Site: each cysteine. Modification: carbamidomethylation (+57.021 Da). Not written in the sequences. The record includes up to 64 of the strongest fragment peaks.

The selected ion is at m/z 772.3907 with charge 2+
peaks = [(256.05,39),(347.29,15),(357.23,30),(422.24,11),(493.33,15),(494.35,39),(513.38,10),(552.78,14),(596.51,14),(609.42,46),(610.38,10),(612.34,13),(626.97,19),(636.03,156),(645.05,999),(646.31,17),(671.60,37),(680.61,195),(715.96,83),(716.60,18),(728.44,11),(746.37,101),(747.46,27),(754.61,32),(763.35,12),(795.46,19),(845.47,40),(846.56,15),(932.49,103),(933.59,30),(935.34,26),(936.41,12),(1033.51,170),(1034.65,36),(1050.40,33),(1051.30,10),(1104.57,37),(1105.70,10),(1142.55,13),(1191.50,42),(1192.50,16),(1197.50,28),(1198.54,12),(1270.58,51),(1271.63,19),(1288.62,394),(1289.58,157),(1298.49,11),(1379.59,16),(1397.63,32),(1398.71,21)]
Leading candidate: (+42.01)-AAAPSATSVHDFTVK (firm, 99%)
Precursor mass error: -0.6 ppm
Intensity explained: 89%
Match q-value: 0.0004
Precursor neutral mass: 1542.767 Da
Stretches of unproven order: T13-V14
Marked peaks: 256.05: b3, 494.35: y4, 609.42: y5, 610.38: y5 isotope, 636.03: y12-H2O++, 645.05: y12++, 680.61: y13++, 715.96: y14++, 746.37: y6, 747.46: y6 isotope, 845.47: y7, 846.56: y7 isotope, 932.49: y8, 933.59: y8 isotope, 935.34: b10, 936.41: b10 isotope, 1033.51: y9, 1034.65: y9 isotope, 1050.40: b11, 1051.30: b11 isotope, 1104.57: y10, 1105.70: y10 isotope, 1191.50: y11, 1192.50: y11 isotope, 1197.50: b12, 1198.54: b12 isotope, 1288.62: y12, 1289.58: y12 isotope, 1379.59: b14-H2O, 1397.63: b14, 1398.71: b14 isotope

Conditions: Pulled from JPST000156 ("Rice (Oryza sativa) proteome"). Source species: Oryza sativa. Recorded for this sample: material: undifferentiated cultured cells; extract: tryptic digest. The peptides come from proteins digested with trypsin. Data acquired on LTQ Orbitrap. Fragment tolerance: 0.5 m/z.